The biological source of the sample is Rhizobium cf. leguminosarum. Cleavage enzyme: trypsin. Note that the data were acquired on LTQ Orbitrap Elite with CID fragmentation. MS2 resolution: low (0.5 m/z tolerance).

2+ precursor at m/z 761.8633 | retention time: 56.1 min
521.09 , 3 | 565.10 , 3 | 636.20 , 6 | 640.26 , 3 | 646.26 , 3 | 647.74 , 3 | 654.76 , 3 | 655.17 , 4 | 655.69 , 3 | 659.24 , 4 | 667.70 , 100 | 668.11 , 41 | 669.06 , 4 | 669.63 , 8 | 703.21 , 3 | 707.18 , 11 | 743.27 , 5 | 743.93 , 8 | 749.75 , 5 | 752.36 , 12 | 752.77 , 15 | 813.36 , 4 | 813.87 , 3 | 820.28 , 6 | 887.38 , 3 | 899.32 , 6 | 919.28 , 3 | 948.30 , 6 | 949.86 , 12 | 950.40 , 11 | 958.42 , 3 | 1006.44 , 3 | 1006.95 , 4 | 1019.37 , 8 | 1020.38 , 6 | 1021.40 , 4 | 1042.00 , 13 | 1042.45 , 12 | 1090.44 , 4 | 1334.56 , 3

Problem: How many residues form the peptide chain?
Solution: 15 residues long.

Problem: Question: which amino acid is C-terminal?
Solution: The residue is lysine (K).

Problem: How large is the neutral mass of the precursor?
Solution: 1521.712 Da [(m/z − 1.00728) × 2].

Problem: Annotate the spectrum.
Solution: 565.10 -> y5; 636.20 -> y6; 707.18 -> y7; 820.28 -> y8; 948.30 -> y9; 1019.37 -> y10; 1090.44 -> y11; 1334.56 -> y13; 667.70 -> y13^2+; 703.21 -> b7; 887.38 -> b9; 958.42 -> b10; 752.77 -> precursor-H2O^2+

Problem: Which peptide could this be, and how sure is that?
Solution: STPFAAQIAAEDCAK (almost certain)

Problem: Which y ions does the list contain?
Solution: y5, y6, y7, y8, y9, y10, y11 and y13.

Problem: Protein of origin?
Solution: Small ribosomal subunit protein uS11 (rpsK, B5ZZ56, Rhizobium leguminosarum), residues 58 to 72.